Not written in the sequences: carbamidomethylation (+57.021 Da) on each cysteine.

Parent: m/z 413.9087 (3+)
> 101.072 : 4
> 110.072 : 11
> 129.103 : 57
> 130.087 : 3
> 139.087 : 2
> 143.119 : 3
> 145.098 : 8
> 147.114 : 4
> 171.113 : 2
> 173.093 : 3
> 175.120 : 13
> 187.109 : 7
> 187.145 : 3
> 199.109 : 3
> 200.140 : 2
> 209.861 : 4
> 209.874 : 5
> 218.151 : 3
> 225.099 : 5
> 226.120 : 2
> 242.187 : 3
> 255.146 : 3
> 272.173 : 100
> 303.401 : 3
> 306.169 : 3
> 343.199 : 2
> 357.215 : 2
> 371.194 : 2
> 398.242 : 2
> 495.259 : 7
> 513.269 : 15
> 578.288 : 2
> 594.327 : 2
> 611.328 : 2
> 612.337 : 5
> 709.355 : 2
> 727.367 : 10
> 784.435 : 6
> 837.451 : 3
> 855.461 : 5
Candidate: LKDVPTAKDPR
Estimated confidence: probable
Not ruled out: -
Mods: none
Elemental formula: C54H94N16O17
Share of listed intensity explained: 46%
Bond coverage: 5 of 10
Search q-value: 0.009
Source protein: Glutamate dehydrogenase, mitochondrial (Gdh, P54385)
Protein positions: 46-56
Neutral mass: 1238.704 Da
Interpreted peaks: 175.12 y(1)+, 242.19 b(2)+, 255.15 y(2)-NH3+, 272.17 y(2)+, 343.20 internal-KDV, 357.22 b(3)+, 398.24 internal-PTAK, 513.27 internal-PTAKD, 784.44 y(7)+

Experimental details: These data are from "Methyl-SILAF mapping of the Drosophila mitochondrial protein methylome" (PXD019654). Taxonomy: Drosophila melanogaster. Proteolysis was carried out with trypsin. Precursor fragmentation: HCD.